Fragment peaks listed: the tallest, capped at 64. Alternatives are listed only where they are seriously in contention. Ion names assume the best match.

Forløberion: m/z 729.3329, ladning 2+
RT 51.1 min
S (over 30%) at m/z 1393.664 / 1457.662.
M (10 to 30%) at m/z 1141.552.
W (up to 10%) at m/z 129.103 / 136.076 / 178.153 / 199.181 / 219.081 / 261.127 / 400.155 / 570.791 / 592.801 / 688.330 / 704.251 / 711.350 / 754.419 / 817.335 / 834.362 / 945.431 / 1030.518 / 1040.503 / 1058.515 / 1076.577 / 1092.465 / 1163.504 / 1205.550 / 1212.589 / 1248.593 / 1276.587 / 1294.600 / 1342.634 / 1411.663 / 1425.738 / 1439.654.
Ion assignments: 400.155: y3, 754.419: y6, 570.791: y9^2, 1342.634: y11, 704.251: b6, 817.335: b7, 945.431: b8, 1058.515: b9, 1205.550: b10, 1276.587: b11, 1076.577: y9-CH4SO, 1040.503: b9-H2O, 1141.552: b10-CH4SO, 1212.589: b11-CH4SO, 1030.518: a9, 1248.593: a11, 1457.662: parent, 136.076: imm. Y
Candidate sequences: {"DSDRDDLKLM(+15.99)AY": "99%"}
Modifications: oxidation on M10; Elemental formula: C60H96N16O24S; Monoisotopic mass: 1456.6504 Da; Precursor mass error: +0.6 ppm; Explained intensity: 73%; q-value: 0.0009; Source protein: PAX-interacting protein 1 (PAXIP1, Q6ZW49); Location: 718-729; Organism: Homo sapiens; Residues the ladder does not order: S2-D3, R4-D6

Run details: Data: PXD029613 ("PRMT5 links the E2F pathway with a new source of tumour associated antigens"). The origin of the sample is Homo sapiens. Sample details: strain: HCT116; material: colon cancer cells. Take into account that no protease digestion was applied to these peptides. Measurements were performed with Orbitrap Fusion Lumos as the instrument.